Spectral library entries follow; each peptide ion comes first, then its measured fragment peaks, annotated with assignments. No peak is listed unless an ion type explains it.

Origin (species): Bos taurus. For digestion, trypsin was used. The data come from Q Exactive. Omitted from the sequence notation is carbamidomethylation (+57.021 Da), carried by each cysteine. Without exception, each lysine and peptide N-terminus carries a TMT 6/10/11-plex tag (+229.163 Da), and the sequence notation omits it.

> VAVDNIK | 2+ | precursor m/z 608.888
230.170;100 whole tag
301.244;22 a1
329.239;27 b1
372.282;4 a2
376.276;27 y1
400.185;2 int(AVDN)
400.276;20 b2
471.352;3 a3
489.361;5 y2
499.345;9 b3
599.884;2 precursor-H2O++
600.378;3 precursor-NH3++
603.404;17 y3
614.371;21 b4
700.421;2 y4-H2O
718.430;9 y4
728.414;12 b5
817.498;6 y5
841.499;4 b6
888.534;15 y6
Certainty: secure

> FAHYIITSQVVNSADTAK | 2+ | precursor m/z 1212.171
110.072;17 H immonium
136.076;4 Y immonium
209.104;6 int(AH)
230.170;100 whole tag
273.136;3 int(HY-CO)
301.129;8 int(HY)
349.243;13 a1
372.165;8 int(AHY)
376.276;47 y1
377.238;35 b1
414.212;4 int(HYI)
416.215;3 int(TSQV)
420.280;12 a2
447.315;19 y2
448.274;52 b2
485.248;3 int(AHYI)
548.360;53 y3
557.339;24 a3
585.334;72 b3
663.386;15 y4
720.402;20 a4
734.424;9 y5
748.398;64 b4
821.456;14 y6
833.489;8 a5
861.482;49 b5
918.469;3 y7-NH3
935.499;23 y7
974.565;29 b6
989.024;3 b16++
1034.567;21 y8
1057.609;7 b7-H2O
1075.614;7 b7
1133.632;13 y9
1144.634;3 b8-H2O
1162.643;4 b8
1203.173;12 precursor-H2O++
1261.698;7 y10
1272.688;5 b9-H2O
1290.708;8 b9
1348.728;14 y11
1389.772;8 b10
1449.774;22 y12
1488.833;5 b11
1562.854;15 y13
1675.943;9 y14
1839.000;3 y15
1875.988;3 b15
Certainty: secure